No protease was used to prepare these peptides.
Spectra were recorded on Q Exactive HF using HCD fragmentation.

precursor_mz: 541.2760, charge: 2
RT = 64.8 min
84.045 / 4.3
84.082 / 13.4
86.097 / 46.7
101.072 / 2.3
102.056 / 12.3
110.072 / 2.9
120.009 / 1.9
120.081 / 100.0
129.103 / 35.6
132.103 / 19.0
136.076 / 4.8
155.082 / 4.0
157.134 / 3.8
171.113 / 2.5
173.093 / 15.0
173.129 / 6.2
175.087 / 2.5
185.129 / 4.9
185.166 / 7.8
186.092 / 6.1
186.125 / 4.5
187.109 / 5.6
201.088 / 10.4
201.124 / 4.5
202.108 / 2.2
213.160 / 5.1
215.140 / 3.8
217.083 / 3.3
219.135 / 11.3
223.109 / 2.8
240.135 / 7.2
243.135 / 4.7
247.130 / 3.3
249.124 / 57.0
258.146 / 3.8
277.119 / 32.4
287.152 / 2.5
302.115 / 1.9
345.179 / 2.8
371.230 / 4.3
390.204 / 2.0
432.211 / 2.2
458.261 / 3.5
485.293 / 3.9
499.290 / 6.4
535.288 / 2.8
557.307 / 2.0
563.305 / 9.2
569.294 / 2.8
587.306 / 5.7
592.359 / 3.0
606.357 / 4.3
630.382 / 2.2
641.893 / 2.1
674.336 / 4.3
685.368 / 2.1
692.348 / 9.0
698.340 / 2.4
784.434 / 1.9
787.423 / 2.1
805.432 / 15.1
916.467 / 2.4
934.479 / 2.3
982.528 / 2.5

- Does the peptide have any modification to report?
  Nope.

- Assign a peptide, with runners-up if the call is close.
  FELEKSESL
Match confidence: 0.99
Alternatives: none found

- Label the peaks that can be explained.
  y1 132.103 | y2 219.135 | y5 563.305 | y6 692.348 | y7 805.432 | y8 934.479 | b2 277.119 | b3 390.204 | b7++ 432.211 | y2-H2O 201.124 | y6-H2O 674.336 | y7-H2O 787.423 | y8-H2O 916.467 | a2 249.124 | int. EL-CO 215.140 | int. SE 217.083 | int. EK-H2O 240.135 | int. EL 243.135 | int. EK 258.146 | int. EKS 345.179 | int. LEK 371.230 | int. LEKS 458.261 | imm E-H2O 84.045 | imm K-NH3 84.082 | imm L/I 86.097 | imm E 102.056 | imm F 120.081

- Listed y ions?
  y1, y2, y5, y6, y7 and y8.

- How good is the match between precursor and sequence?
  The m/z should be 541.2742 in theory, so the error is +3.3 ppm.